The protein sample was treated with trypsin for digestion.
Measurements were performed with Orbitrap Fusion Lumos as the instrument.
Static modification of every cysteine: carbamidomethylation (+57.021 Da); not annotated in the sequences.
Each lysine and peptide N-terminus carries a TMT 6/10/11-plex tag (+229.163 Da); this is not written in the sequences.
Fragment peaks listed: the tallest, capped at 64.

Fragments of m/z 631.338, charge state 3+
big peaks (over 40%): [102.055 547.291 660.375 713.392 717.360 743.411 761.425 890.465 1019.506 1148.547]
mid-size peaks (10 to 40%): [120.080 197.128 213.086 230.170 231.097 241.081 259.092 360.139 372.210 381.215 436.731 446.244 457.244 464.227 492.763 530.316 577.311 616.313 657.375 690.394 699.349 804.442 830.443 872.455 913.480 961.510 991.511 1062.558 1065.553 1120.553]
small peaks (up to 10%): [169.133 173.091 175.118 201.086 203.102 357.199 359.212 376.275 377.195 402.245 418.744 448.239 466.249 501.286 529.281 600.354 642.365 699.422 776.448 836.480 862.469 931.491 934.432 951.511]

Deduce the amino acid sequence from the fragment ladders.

From precursor m/z 631.338 and charge 3+, the neutral mass comes to 1890.992 Da.

y series, C-terminal end first, starting from the mass of water plus a proton (19.018):
y1 175.118: +156.100 = R
y3 377.195: +202.077 = perhaps A + M, or D + S, or T + T (order unknown)
y4 464.227: +87.032 = S
y5 577.311: +113.084 = L/I
y6 690.394: +113.083 = L/I
y7 761.425: +71.031 = A
y8 890.465: +129.040 = E
y9 961.510: +71.045 = A
y10 1062.558: +101.048 = T
Last y ion to MH+: 829.44 = a gap of unknown composition

Here is the b series, read from the N-terminus and starting from a proton (1.007):
b? 501.286: +500.279 = perhaps D + R, after taking off the terminal +229.16 (order unknown)
b? 616.313: +115.027 = D
b? 717.360: +101.047 = T
b? 830.443: +113.083 = L/I
b? 931.491: +101.048 = T

What the steps support is [500.279]DTLTAEALLS[202.077]R; they leave the rest open. L is written for L/I.

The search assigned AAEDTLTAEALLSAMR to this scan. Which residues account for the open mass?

- (tmt)-AAE: calculated 500.280, observed 500.279
- AM: calculated 202.078, observed 202.077
The peptide's calculated mass is 1890.992 Da.

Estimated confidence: 99%
Annotated peaks: 175.118 (y1), 377.195 (y3), 464.227 (y4), 577.311 (y5), 690.394 (y6), 761.425 (y7), 381.215 (y7^2), 890.465 (y8), 961.510 (y9), 1062.558 (y10), 501.286 (b3), 616.313 (b4), 717.360 (b5), 830.443 (b6), 931.491 (b7), 372.210 (y7-H2O^2), 872.455 (y8-H2O), 436.731 (y8-H2O^2), 699.349 (b5-H2O), 913.480 (b7-H2O), 102.055 (immonium E), 230.170 (intact tag)